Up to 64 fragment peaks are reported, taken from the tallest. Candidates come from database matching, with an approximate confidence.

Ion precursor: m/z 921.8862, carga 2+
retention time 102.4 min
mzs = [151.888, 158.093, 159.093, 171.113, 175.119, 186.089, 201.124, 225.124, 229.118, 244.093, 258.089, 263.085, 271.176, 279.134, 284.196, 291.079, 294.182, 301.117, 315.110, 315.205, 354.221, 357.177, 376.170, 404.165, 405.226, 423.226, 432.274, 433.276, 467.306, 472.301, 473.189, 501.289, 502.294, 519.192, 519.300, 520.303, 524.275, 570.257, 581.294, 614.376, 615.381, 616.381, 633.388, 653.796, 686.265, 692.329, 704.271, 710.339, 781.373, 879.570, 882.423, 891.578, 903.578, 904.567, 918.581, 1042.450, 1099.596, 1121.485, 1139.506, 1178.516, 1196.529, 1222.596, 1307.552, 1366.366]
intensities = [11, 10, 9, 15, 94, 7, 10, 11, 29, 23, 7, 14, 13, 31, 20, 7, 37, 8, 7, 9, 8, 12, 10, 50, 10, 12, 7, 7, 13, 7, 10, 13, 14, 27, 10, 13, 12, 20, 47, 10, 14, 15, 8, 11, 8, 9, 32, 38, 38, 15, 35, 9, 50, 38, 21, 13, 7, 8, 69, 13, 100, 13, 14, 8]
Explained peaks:
294.182  y2+ +FK
423.226  y3+ +E
524.275  y4+ +T
581.294  y5+ +G
710.339  y6+ +E
781.373  y7+ +A
882.423  y8+ +T
1042.450  y9+ +C[+57.0215]
1139.506  y10+ +P
570.257  y10++
1196.529  y11+ +G
291.079  b2+ +C[+39.9949]F
404.165  b3+ +L
519.192  b4+ +D
704.271  b6+ +QG
692.329  y6-H2O+
1121.485  y10-H2O+
1178.516  y11-H2O+
1307.552  y12-NH3+
653.796  y12-H2O++
686.265  b6-H2O+
263.085  a2+
376.170  a3+
158.093  int. QG-CO
186.089  int. QG
201.124  int. LD-CO
229.118  int. LD
244.093  int. DQ
258.089  int. PC[+57.0215]
301.117  int. DQG
357.177  int. LDQ
Candidate: C[+39.9949]FLDQGPC[+57.0215]TAEGTEFK
Match probability: 0.75

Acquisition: The sample derives from Bombyx mori. Protease: trypsin. Spectra from Orbitrap Exploris 480, fragmentation method HCD.